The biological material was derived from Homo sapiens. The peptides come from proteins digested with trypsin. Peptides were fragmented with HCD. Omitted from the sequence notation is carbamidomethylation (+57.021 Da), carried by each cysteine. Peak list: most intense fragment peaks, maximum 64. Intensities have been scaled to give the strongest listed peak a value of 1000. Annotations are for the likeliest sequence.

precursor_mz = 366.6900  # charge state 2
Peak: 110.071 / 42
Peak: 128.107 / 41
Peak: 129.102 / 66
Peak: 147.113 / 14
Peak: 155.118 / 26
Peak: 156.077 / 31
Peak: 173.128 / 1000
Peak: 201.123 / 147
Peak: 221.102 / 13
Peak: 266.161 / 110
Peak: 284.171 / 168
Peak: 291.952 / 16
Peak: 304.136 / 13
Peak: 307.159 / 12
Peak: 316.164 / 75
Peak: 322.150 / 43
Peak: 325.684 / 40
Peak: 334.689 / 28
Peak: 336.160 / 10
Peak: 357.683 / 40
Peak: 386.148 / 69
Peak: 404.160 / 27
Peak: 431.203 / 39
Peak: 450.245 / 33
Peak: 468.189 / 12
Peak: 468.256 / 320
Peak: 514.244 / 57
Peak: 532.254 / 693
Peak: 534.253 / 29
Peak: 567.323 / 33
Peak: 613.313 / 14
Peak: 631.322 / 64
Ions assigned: 173.128 a2; 532.254 y4; 468.256 y4-CH4SO; 284.171 y2; 201.123 b2; 266.161 y2-H2O; 316.164 y5++; 386.148 internal-TM(ox)H; 129.102 y1-H2O; 631.322 y5; 514.244 y4-H2O; 110.071 immonium H; 357.683 parent-H2O++; 431.203 y3; 567.323 y5-CH4SO; 334.689 parent-CH4SO++; 613.313 y5-H2O; 147.113 y1; 307.159 y5-H2O++
Peptide candidates:
  TVTM(ox)HK, confident
PTMs: oxidation on M4 | Formula: C30H53N9O10S | Calculated mass: 731.3636 Da | Share of listed intensity explained: 90% | Bonds covered: 5 of 5 | Protein: Syntenin-2 (SDCBP2, Q9H190) | Observed mass: 731.365 Da | Order not shown by the fragments: none